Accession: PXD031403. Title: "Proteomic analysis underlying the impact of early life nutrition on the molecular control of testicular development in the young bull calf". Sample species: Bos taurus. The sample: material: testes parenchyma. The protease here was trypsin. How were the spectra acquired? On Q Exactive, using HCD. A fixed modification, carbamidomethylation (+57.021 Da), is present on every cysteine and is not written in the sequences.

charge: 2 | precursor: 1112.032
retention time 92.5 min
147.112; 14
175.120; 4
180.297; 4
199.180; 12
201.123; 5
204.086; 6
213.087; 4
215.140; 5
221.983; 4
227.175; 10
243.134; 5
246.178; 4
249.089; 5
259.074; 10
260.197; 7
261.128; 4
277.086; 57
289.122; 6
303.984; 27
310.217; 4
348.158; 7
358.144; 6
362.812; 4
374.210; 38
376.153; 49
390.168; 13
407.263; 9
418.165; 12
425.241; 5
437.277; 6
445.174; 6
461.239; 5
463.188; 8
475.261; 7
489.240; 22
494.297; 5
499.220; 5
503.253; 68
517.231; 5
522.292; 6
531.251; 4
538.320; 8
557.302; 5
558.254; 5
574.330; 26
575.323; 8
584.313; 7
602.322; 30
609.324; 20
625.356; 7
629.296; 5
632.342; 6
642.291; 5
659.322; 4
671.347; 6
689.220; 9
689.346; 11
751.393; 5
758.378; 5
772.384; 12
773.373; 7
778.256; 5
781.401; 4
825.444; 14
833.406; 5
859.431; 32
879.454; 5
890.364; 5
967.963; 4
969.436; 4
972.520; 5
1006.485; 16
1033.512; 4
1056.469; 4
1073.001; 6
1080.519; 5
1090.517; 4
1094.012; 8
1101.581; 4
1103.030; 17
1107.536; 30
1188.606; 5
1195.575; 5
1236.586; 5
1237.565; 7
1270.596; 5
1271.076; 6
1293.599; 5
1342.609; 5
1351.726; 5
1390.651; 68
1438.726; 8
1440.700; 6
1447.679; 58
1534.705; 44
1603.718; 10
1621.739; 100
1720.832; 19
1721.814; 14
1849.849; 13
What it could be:
#1 LIM(ox)EVSSGPGETFSYSDFLK - 99%
PTMs: oxidation on M3
Elemental formula: C100H151N21O34S
Monoisotopic mass: 2222.0453 Da
Share of listed intensity explained: 68%
Backbone bonds with an ion: 17 of 19
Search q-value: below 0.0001
From protein: Allograft inflammatory factor 1 (AIF1, Q9BDK2)
Organism: Bos taurus
Measured neutral mass: 2222.049 Da
Residues the ladder does not order: F13-S14
Explained peaks: 1621.739 y15 | 503.253 b4 | 1390.651 y12 | 1447.679 y13 | 277.086 internal M(ox)E | 376.153 internal M(ox)EV | 1534.705 y14 | 374.210 b3 | 1107.536 y9 | 602.322 b5 | 574.330 a5 | 489.240 internal IM(ox)EV | 609.324 y5 | 1103.030 precursor-H2O++ | 1006.485 y8 | 147.112 y1 | 390.168 internal IM(ox)E | 1849.849 y17 | 199.180 a2 | 772.384 y6 | 259.074 internal M(ox)E-H2O | 1603.718 y15-H2O | 227.175 b2 | 407.263 y3 | 538.320 b5-CH4SO | 463.188 internal M(ox)EVS | 260.197 y2 | 475.261 a4 | 584.313 b5-H2O | 625.356 b6-CH4SO | 522.292 y4 | 671.347 b6-H2O | 358.144 internal M(ox)EV-H2O | 1293.599 y11 | 499.220 internal TFSY | 833.406 b8 | 1236.586 y10 | 758.378 b7-H2O | 249.089 internal M(ox)E-CO | 1090.517 y9-NH3 | 261.128 internal IM(ox)